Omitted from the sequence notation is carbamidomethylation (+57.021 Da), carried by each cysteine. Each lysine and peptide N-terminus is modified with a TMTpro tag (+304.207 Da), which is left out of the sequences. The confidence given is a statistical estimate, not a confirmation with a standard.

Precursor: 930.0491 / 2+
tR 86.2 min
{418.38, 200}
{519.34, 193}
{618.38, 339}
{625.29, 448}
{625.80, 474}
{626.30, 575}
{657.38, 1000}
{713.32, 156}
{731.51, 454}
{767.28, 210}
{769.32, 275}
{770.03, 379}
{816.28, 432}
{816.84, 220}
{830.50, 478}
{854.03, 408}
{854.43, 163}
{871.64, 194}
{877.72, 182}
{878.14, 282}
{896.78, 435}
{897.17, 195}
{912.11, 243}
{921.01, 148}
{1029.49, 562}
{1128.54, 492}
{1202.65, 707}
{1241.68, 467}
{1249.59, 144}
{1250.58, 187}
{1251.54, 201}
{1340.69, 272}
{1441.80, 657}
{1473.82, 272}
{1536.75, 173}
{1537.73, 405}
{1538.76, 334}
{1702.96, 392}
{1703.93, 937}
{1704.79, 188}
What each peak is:
mz,ion
657.38,y6
1029.49,y10
1128.54,y11 +V
1241.68,y12 +I
1340.69,y13 +V
1441.80,y14 +T
418.38,b1 +L
519.34,b2 +T
618.38,b3 +V
731.51,b4 +I
830.50,b5 +V
1202.65,b9
1473.82,b12 +TGI
854.43,y8-NH3
713.32,b4-H2O
921.01,parent-H2O^2
Matches:
- LTVIVGTVDTGIPNR (prob. 99%)
Modified residues: only the fixed ones | Formula: C76[13C]7H144N20[15N]2O25 | Mass error: -0.6 ppm | Matched intensity: 45% | Cleavages seen: 7 of 14 | Organism: Streptomyces formicae

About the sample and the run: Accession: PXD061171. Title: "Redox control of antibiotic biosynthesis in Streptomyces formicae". The sample originates from Streptomyces formicae. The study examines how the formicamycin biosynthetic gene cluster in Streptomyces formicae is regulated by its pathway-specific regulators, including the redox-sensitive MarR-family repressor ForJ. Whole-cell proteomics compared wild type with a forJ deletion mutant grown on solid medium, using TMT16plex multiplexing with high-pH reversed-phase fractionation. Digestion protease: trypsin. Instrument = Orbitrap Eclipse; fragmentation = CID. The fragment scans are low resolution (about ±0.5 m/z).